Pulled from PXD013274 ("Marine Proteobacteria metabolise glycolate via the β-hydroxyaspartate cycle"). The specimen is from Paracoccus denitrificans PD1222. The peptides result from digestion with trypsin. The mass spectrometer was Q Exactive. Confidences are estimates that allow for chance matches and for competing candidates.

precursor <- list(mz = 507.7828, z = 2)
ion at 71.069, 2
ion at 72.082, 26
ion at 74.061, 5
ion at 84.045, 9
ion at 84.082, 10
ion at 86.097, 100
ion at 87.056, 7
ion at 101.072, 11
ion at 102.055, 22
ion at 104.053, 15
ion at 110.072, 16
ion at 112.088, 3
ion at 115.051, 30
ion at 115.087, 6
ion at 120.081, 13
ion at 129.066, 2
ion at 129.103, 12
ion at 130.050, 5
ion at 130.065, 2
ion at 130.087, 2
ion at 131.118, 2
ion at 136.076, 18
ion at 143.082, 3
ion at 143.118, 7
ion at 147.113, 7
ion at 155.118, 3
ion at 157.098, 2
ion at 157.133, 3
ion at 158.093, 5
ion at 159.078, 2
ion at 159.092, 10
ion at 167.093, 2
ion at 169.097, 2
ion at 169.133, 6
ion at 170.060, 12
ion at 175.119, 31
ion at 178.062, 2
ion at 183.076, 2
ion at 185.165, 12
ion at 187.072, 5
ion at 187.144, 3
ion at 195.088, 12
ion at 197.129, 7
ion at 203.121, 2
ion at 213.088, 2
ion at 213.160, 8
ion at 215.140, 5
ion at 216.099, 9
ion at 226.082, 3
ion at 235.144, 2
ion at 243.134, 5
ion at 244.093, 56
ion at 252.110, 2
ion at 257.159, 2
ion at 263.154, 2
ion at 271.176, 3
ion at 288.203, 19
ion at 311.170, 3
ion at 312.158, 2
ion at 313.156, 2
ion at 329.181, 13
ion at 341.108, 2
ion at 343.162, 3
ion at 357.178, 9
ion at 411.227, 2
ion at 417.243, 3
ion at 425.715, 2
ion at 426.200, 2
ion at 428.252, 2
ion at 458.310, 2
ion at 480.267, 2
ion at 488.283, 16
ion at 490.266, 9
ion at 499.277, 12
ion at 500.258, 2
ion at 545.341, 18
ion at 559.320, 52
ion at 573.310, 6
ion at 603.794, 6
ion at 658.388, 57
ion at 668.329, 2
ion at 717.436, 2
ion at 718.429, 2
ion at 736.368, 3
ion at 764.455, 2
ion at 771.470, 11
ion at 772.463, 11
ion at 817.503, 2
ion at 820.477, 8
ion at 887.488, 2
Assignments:
* 72.082 = imm V
* 84.045 = imm E-H2O
* 86.097 = imm L/I
* 87.056 = a2
* 102.055 = imm E
* 112.088 = imm R-NH3
* 115.051 = b2
* 115.087 = internal AA-CO
* 143.082 = internal AA
* 158.093 = y1-NH3
* 159.078 = internal GE-CO
* 175.119 = y1
* 185.165 = internal IV-CO
* 187.072 = internal GE
* 213.160 = internal IV
* 215.140 = internal EI-CO
* 216.099 = a3
* 226.082 = b3-H2O
* 243.134 = internal EI
* 244.093 = b3
* 271.176 = y2-NH3
* 288.203 = y2
* 329.181 = a4
* 357.178 = b4
* 417.243 = y3
* 488.283 = y4
* 559.320 = y5
* 658.388 = y6
* 771.470 = y7
Ranking: {"GGEIVAAELR": 0.99}
Cleavages seen: 8 of 9
Organism: Paracoccus denitrificans
Precursor neutral mass: 1013.551 Da
Order not fixed by the main ion series: none